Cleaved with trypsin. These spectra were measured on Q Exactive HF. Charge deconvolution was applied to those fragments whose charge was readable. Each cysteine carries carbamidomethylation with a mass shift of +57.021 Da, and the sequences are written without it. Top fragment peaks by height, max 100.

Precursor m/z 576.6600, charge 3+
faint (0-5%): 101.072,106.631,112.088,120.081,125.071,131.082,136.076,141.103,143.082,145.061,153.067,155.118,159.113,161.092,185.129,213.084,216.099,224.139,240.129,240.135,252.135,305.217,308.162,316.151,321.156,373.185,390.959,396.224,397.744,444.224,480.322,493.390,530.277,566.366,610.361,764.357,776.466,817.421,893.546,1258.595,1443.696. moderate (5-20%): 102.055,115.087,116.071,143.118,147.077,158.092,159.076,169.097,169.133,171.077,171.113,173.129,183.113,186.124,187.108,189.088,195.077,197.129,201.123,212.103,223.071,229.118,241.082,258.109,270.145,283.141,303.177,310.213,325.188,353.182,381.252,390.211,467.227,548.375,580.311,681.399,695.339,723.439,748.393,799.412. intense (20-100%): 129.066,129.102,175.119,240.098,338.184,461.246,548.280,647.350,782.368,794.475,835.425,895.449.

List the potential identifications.
1. IDGKPVLAVSTVSASGAR (prob. 0.99)

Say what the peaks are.
112.088 [immonium R-NH3], 158.092 [y1-NH3], 175.119 [y1], 201.123 [a2], 216.099 [int. ASG], 229.118 [b2], 303.177 [y3], 310.213 [int. PVL], 373.185 [y4-NH3], 381.252 [int. PVLA], 390.211 [y4], 396.224 [b4-H2O], 397.744 [b8^2], 444.224 [y5-NH3], 461.246 [y5], 480.322 [int. PVLAV], 548.280 [y6], 610.361 [b6], 647.350 [y7], 723.439 [b7], 748.393 [y8], 776.466 [b8-H2O], 794.475 [b8], 817.421 [y9-H2O], 835.425 [y9], 893.546 [b9]

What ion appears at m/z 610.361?
The ion at m/z 610.361 is b6, corresponding to the first 6 residues (IDGKPV), charge 1+.

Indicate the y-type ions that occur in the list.
y1, y3, y4, y5, y6, y7, y8 and y9.